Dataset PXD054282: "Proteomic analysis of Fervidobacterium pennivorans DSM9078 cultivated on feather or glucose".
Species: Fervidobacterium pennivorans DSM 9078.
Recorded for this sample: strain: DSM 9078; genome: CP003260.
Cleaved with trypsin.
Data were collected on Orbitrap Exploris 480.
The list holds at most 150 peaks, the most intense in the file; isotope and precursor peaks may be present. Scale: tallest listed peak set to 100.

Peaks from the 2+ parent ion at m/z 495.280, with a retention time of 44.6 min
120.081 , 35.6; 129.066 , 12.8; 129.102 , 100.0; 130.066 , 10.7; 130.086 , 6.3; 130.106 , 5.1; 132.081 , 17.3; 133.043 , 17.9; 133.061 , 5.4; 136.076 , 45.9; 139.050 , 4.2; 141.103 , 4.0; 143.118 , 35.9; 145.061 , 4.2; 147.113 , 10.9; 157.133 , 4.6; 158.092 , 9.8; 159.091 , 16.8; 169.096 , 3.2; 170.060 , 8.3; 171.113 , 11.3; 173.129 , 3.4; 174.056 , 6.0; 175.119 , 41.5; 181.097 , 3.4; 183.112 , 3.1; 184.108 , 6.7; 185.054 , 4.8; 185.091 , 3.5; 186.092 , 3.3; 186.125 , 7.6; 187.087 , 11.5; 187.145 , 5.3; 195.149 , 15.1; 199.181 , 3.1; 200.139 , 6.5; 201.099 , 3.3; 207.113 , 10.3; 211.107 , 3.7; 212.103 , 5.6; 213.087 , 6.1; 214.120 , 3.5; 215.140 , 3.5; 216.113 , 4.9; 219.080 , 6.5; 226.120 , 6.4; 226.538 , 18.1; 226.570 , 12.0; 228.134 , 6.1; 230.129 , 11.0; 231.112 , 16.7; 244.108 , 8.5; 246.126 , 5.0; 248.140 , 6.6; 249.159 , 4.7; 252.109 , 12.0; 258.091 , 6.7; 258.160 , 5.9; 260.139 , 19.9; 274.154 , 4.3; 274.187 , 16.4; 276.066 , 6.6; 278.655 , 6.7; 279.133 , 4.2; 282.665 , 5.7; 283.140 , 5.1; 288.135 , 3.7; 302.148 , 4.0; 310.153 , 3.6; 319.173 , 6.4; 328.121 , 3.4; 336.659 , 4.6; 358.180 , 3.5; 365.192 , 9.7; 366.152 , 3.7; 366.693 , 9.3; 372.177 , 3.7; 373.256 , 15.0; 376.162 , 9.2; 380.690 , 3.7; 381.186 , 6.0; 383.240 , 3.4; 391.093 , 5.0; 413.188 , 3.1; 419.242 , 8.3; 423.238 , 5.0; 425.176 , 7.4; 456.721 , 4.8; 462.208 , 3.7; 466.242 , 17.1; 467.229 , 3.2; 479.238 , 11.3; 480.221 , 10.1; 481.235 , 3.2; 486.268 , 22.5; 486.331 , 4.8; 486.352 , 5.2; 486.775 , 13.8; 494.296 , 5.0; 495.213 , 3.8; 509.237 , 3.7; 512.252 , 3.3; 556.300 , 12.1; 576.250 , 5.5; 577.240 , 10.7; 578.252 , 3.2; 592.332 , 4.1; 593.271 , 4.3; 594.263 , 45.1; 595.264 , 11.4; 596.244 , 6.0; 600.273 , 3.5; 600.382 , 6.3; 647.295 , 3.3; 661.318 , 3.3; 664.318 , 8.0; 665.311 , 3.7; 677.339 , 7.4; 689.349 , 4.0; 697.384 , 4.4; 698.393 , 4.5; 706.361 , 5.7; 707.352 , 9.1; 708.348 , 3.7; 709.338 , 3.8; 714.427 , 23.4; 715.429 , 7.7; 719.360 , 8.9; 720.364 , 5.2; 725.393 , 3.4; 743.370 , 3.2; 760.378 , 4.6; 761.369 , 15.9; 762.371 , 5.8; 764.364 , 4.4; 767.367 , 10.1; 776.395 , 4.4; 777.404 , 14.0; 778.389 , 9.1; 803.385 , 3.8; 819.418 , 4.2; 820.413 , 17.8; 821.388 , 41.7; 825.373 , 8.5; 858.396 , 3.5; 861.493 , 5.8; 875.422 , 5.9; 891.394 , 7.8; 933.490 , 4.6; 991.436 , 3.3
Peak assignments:
mz,ion
175.119,y1 +R
274.187,y2 +V
373.256,y3 +V
600.382,y5 +NL
714.427,y6 +N
861.493,y7 +F
158.092,y1-NH3
600.273,b5-NH3
248.140,a2
120.081,imm. F
715.429,y6 M+1
Match: QFNNLVVR - 95%
Calculated mass: 988.5454 Da; Share of listed intensity explained: 13%; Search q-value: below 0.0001; Observed mass: 988.545 Da